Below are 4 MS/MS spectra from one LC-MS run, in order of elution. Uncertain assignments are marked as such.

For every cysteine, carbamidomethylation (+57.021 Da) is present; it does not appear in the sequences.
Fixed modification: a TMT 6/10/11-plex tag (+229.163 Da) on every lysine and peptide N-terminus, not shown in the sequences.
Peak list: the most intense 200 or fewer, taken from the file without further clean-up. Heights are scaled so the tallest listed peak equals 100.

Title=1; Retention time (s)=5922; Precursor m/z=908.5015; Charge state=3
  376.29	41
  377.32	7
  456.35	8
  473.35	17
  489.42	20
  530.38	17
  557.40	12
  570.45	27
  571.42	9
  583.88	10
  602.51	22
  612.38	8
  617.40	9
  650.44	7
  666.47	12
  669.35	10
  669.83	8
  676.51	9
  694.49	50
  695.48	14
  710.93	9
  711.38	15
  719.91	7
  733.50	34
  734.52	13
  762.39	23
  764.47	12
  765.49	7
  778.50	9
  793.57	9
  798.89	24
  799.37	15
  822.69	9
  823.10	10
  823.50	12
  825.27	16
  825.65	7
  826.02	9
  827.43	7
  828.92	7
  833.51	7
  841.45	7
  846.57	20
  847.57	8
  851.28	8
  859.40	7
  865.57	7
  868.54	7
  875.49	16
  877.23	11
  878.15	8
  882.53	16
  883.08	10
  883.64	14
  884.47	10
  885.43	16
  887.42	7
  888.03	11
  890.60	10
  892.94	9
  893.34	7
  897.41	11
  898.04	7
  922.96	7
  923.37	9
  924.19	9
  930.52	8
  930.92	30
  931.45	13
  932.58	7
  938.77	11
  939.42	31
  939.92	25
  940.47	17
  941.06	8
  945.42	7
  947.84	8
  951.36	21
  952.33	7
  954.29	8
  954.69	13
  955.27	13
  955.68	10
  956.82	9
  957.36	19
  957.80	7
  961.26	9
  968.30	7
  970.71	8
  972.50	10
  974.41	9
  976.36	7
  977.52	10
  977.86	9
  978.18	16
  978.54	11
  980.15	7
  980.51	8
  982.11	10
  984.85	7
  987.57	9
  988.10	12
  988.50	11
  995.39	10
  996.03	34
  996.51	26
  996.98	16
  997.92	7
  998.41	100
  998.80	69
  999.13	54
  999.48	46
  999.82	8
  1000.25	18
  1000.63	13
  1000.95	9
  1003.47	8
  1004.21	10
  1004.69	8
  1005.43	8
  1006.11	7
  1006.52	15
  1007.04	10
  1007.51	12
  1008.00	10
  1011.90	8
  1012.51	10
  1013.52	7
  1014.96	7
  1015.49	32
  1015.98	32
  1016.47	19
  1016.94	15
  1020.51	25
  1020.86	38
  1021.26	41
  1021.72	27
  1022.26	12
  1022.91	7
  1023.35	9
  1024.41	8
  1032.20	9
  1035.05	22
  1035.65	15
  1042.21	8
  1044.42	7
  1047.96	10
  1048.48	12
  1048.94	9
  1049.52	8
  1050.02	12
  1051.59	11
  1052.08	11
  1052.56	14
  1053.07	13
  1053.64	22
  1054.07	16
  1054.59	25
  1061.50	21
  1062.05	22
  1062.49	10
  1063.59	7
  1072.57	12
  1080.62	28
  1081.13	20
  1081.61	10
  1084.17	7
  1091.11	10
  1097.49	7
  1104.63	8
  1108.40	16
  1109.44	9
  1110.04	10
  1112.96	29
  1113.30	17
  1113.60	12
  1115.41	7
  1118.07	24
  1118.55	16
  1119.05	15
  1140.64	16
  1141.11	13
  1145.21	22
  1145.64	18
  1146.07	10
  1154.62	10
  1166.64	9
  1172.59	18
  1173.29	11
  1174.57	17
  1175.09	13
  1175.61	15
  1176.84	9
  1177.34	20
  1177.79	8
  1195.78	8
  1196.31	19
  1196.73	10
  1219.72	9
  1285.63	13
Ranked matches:
#1 IITHPNFNGNTLD[-18.0106]NDIMLIK: possible, 60%
#2 IITHPNFNGNTLDND[-18.0106]IMLIK: unlikely, 25%
These differ only in where the modification sits.
Organism: Sus scrofa; Precursor neutral mass: 2722.483 Da
Peak annotations for the leading candidate:
376.29  y1
489.42  y2
602.51  y3
733.50  y4
846.57  y5
1172.59  y8
1285.63  y9
1015.49  y16 2+
1084.17  y17 2+
456.35  b2
557.40  b3
694.49  b4
1166.64  b8
719.91  b11 2+
939.42  b15 2+
996.03  b16 2+
377.32  y1 isotope
695.48  b4 isotope
734.52  y4 isotope
847.57  y5 isotope

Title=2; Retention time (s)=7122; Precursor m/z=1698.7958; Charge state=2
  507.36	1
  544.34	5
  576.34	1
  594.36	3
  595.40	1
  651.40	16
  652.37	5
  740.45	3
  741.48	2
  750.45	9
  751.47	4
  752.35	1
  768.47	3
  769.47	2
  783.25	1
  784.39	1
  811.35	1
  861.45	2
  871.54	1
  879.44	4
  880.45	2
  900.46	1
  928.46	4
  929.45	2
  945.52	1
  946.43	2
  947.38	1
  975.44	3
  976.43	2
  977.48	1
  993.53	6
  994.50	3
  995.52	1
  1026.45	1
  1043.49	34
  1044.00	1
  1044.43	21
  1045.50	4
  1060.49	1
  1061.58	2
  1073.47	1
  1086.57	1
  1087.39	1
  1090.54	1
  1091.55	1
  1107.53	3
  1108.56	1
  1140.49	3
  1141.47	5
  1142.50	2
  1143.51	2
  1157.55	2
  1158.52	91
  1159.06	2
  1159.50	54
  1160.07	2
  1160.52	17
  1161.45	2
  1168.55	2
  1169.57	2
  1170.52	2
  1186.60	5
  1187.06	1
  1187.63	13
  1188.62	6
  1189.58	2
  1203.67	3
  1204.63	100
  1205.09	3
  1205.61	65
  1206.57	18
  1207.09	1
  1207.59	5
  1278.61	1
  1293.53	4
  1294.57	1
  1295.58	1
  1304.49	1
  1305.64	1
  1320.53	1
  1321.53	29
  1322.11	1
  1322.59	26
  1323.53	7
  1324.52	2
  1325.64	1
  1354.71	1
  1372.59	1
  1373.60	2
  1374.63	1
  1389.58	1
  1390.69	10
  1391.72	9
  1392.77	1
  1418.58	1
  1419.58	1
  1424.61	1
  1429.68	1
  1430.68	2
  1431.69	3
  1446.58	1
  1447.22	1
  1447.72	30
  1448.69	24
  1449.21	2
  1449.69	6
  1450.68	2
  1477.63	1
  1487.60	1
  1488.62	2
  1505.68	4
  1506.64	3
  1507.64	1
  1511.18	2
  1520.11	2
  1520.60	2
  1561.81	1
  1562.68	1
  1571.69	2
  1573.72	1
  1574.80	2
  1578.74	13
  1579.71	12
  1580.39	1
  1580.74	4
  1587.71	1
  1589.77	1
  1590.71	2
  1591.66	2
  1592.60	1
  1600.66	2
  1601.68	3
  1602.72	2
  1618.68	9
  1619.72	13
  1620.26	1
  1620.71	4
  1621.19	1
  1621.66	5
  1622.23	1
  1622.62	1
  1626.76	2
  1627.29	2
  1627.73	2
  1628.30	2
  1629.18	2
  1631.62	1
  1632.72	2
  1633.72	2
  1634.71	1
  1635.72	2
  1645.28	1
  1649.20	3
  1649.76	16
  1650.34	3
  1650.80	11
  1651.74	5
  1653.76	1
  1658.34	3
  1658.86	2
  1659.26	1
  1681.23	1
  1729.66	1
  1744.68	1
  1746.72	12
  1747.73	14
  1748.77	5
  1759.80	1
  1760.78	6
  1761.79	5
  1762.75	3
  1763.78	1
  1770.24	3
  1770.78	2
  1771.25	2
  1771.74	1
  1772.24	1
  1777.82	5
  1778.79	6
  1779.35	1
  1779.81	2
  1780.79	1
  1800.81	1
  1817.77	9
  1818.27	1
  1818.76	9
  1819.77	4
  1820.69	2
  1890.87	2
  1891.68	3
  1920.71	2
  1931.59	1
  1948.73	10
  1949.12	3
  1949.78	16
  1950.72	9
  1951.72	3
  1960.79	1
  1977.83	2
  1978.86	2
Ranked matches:
#1 Q[-17.0265]WEICDDYPSLQAMGWPNNEVGSMK: possible, 45%
Precursor neutral mass: 3395.577 Da
Peak annotations:
594.36  y3
651.40  y4
750.45  y5
879.44  y6
993.53  y7
1107.53  y8
1204.63  y9
1390.69  y10
1447.72  y11
1578.74  y12
1649.76  y13
1777.82  y14
1890.87  y15
929.45  b5
1044.43  b6
1322.59  b8
1506.64  b10
1619.72  b11
1949.78  b14
1186.60  y9-H2O
1187.63  y9-NH3
1430.68  y11-NH3
1632.72  y13-NH3
1760.78  y14-NH3
1141.47  b7-H2O
1601.68  b11-H2O
1591.66  a11
595.40  y3 isotope
652.37  y4 isotope
880.45  y6 isotope
994.50  y7 isotope
1045.50  b6 isotope
1108.56  y8 isotope
1188.62  y9-NH3 isotope
1323.53  b8 isotope
1391.72  y10 isotope
1448.69  y11 isotope
1507.64  b10 isotope
1579.71  y12 isotope
1633.72  y13-NH3 isotope
1761.79  y14-NH3 isotope
1778.79  y14 isotope
1891.68  y15 isotope
1950.72  b14 isotope

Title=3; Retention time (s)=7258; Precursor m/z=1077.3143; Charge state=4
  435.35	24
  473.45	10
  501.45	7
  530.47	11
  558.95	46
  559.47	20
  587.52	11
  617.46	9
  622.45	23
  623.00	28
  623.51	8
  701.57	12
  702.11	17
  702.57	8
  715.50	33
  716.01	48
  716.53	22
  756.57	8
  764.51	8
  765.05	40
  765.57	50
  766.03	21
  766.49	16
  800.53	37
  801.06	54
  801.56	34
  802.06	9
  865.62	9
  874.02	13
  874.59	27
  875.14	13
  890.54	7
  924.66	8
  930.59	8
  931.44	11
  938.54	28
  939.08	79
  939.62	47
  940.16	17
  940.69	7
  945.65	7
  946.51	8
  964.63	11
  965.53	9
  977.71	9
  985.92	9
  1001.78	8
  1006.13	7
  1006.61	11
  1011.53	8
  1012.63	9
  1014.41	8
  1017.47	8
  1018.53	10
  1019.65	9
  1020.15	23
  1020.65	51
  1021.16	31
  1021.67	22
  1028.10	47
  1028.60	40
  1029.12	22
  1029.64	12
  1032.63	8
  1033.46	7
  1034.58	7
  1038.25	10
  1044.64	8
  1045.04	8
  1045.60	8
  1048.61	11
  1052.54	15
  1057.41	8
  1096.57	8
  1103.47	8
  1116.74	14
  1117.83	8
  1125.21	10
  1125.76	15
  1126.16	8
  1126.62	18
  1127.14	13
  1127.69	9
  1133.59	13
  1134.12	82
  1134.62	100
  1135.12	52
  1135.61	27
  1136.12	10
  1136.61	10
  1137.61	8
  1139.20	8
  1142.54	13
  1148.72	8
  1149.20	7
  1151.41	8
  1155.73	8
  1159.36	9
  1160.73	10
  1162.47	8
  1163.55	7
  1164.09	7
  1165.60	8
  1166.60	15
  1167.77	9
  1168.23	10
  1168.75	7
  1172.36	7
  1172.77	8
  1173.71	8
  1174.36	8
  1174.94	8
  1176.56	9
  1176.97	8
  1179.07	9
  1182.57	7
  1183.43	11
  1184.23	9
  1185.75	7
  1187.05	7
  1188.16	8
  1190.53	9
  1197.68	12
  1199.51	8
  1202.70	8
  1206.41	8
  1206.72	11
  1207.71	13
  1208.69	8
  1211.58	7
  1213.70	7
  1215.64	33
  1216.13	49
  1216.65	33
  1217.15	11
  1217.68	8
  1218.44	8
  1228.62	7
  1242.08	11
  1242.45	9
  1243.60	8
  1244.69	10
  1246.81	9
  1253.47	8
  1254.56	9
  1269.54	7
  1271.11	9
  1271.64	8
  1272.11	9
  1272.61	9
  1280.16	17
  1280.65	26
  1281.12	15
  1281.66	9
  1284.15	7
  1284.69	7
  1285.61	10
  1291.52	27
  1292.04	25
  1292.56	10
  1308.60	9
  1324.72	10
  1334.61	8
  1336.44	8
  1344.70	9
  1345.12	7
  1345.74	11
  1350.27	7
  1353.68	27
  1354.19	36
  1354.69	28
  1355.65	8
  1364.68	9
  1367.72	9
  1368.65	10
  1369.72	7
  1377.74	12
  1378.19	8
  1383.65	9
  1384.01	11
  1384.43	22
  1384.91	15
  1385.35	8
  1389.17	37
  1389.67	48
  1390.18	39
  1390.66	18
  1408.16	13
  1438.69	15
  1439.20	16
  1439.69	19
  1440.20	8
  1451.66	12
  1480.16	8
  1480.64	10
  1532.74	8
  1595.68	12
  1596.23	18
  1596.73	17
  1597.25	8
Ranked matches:
#1 SVKVEN[+0.9840]GAWVAFEYPDFQGQQFILEKGDYPR: confident, 98%
Modified residues: deamidation on N6; Bonds covered: 15 of 30; Organism: Bos taurus; Precursor neutral mass: 4305.228 Da; Order not shown by the fragments: S1-E5, P15-D16, F17-Q18, G19-I23, L24-E25, K26-D28, Y29-R31
Peak annotations:
435.35  y3
964.63  y6
1206.72  y8
890.54  y13 2+
1028.10  y15 2+
1134.12  y17 2+
1215.64  y18 2+
1280.16  y19 2+
1353.68  y20 2+
1389.67  y21 2+
1438.69  y22 2+
1001.78  b5
501.45  b5 2+
1116.74  b6
558.95  b6 2+
587.52  b7 2+
1244.69  b8
716.01  b9 2+
765.57  b10 2+
801.06  b11 2+
939.08  b13 2+
1020.65  b14 2+
1126.62  b16 2+
946.51  y6-H2O
1155.73  b7-H2O
1117.83  b6 isotope

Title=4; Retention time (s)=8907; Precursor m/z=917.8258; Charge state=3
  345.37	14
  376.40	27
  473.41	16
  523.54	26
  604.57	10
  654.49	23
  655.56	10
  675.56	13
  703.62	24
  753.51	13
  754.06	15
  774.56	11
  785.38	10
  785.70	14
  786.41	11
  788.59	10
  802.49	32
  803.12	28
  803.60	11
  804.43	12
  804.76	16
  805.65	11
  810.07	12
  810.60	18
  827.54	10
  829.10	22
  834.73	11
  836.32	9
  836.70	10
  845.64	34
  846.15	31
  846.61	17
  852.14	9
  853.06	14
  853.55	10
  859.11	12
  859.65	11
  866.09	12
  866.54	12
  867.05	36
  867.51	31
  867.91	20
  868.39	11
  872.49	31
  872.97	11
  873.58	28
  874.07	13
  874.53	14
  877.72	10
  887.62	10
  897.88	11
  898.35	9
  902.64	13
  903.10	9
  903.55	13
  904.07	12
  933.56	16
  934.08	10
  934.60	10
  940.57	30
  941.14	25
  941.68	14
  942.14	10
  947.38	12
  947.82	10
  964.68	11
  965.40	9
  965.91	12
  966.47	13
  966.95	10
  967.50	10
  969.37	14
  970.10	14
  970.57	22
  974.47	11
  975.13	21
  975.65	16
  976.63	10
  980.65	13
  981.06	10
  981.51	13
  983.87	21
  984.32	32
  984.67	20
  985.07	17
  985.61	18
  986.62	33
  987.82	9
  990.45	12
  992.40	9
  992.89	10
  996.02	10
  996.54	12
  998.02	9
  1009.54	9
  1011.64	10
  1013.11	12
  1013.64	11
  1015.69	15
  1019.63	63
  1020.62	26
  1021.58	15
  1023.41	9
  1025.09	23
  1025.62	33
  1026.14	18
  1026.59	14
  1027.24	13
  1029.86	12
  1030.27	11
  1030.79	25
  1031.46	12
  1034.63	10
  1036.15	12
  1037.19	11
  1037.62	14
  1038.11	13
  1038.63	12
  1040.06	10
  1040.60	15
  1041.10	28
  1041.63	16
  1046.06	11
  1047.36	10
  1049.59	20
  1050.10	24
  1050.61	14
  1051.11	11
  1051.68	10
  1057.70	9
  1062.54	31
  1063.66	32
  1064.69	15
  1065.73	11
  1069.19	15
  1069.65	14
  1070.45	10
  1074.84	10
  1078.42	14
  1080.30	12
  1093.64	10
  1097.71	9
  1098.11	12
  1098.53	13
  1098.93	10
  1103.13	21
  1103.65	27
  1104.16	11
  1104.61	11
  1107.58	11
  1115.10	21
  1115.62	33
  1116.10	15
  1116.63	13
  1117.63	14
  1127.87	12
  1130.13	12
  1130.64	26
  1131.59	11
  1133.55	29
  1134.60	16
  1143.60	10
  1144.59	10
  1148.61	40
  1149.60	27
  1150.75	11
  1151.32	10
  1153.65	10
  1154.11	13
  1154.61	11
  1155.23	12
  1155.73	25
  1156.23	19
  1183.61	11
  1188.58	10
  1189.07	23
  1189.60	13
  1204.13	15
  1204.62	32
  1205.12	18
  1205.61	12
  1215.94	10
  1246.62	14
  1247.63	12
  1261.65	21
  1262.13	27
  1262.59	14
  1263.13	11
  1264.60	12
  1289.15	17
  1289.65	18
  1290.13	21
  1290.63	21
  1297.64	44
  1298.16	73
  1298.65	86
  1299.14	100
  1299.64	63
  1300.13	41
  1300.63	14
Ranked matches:
#1 N[+0.9840]TTGVTEEALKEFSMMFK: probable, 95%
Modified residues: deamidation on N1; Bonds covered: 16 of 17; Precursor neutral mass: 2750.456 Da; Order not shown by the fragments: G4-V5
Peak annotations:
376.40  y1
654.49  y3
785.38  y4
872.49  y5
1019.63  y6
1148.61  y7
845.64  y10 2+
1025.09  y13 2+
1103.13  y15 2+
1153.65  y16 2+
1204.62  y17 2+
804.43  b6
933.56  b7
1062.54  b8
1133.55  b9
1246.62  b10
802.49  b11 2+
867.05  b12 2+
940.57  b13 2+
984.32  b14 2+
1049.59  b15 2+
1115.10  b16 2+
655.56  y3 isotope
1020.62  y6 isotope
1134.60  b9 isotope
1149.60  y7 isotope
1247.63  b10 isotope

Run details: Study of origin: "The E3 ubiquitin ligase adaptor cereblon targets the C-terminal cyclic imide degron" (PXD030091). Species in the dataset: Homo sapiens and Bos taurus. The study maps C-terminal cyclic imide post-translational modifications in proteins and tests whether the E3 ligase adaptor cereblon recognises them as degrons. Proteomes of tissues (red blood cells, bovine lens) and human cell lines were profiled by TMT-labelled quantitative proteomics to see how cereblon regulates these modifications globally. Sample conditions: material: eye lens; extract: tryptic peptides, high-pH reversed-phase fraction; fraction: 4. Protease for the digest: trypsin. Mass spectrometer: Orbitrap Fusion Lumos. Fragmentation method: CID. Fragment m/z values are accurate only to about 0.5.